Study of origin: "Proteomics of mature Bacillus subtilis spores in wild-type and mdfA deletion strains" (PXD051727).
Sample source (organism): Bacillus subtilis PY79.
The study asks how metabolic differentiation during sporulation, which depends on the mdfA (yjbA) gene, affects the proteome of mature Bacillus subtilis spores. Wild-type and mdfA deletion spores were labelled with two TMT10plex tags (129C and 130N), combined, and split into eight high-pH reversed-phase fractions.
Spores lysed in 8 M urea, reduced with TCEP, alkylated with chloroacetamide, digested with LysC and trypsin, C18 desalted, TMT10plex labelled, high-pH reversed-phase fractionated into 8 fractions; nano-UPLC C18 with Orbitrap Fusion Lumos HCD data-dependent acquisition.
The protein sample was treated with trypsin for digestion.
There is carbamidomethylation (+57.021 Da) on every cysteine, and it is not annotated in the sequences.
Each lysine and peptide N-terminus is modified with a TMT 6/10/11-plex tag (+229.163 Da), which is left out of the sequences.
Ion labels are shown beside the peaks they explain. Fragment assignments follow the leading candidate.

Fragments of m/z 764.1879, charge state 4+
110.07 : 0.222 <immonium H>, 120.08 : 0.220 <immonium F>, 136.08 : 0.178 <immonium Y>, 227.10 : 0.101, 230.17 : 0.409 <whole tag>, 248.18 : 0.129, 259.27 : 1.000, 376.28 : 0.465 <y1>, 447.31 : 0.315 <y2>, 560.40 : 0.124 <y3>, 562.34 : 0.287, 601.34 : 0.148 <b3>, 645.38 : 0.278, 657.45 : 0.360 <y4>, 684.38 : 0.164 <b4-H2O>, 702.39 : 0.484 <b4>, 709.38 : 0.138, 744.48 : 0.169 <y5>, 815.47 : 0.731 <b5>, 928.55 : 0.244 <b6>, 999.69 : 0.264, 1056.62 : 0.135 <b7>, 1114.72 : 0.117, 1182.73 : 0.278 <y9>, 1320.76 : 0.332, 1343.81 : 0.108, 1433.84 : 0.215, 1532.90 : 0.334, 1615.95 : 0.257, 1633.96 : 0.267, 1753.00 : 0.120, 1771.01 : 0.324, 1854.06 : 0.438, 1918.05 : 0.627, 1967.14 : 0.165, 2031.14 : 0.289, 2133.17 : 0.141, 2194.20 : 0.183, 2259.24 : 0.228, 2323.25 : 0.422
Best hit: IEETLIQPTFIYGHPVEISPLAK - very strong, 99%
Mods: only the fixed ones; Elemental formula: C138[13C]8H231N29[15N]2O39; Calculated mass: 3052.7255 Da; Precursor error: -1.0 ppm; Bond coverage: 11 of 22; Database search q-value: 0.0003; Organism: Bacillus subtilis; Order not fixed by the main ion series: I1-E3, P8-H14, P15-I18